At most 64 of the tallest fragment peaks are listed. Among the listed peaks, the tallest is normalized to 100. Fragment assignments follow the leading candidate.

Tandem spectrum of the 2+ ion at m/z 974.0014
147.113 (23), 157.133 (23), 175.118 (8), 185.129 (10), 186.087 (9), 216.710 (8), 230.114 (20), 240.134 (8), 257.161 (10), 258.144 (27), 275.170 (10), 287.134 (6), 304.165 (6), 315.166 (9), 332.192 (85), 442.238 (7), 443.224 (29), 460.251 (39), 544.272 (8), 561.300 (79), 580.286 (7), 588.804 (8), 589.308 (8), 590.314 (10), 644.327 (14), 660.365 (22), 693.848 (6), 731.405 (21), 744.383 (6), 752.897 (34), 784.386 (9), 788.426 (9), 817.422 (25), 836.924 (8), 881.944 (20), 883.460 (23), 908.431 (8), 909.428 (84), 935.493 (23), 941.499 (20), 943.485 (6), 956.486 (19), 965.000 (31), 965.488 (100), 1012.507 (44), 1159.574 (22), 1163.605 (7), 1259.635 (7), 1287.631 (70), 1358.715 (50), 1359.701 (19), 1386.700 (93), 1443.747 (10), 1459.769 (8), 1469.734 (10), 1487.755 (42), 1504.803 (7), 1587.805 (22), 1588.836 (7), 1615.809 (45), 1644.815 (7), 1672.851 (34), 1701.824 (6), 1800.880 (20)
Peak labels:
* 965.488 = prec-NH3^2
* 1386.700 = b_12
* 332.192 = y_3
* 561.300 = y_5
* 1287.631 = b_11
* 1358.715 = a_12
* 1615.809 = b_14
* 1012.507 = b_9
* 1487.755 = b_13
* 460.251 = y_4
* 752.897 = y_13^2
* 1672.851 = b_15
* 965.000 = prec-H2O^2
* 443.224 = y_4-NH3
* 258.144 = y_2-NH3
* 817.422 = y_14^2
* 883.460 = b_8
* 147.113 = y_1
* 935.493 = y_8
* 157.133 = a_2
* 1159.574 = b_10
* 660.365 = y_6
* 1587.805 = a_14
* 881.944 = y_15^2
* 230.114 = TQ internal
* 1800.880 = b_16
* 644.327 = b_11^2
* 257.161 = y_2-H2O
* 275.170 = y_2
* 1469.734 = b_13-H2O
* 185.129 = b_2
* 186.087 = GQ internal
* 788.426 = y_7
* 315.166 = y_3-NH3
* 784.386 = b_7
* 544.272 = y_5-NH3
* 836.924 = b_15^2
* 1259.635 = a_11
* 442.238 = b_8^2
* 1163.605 = y_10
* 1504.803 = y_13
* 580.286 = b_10^2
* 287.134 = TQG internal
* 744.383 = b_13^2
* 693.848 = b_12^2
Candidate peptides:
- ALEEGQRVEFQVTQGQK (confidence 99%)
Modified residues: none
Elemental formula: C83H135N25O29
Matched intensity: 82%
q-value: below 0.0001
Source protein: Cold-shock protein nucleic acid-binding domain (cspD, Q0RT26)
Taxon: Frankia alni
Order taken from the database: A1-L2, G5-R7

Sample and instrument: Sampled organism(s): Frankia alni ACN14a. Experimental condition: strain: ACN14a. Digest: trypsin. The spectra were recorded on Q Exactive.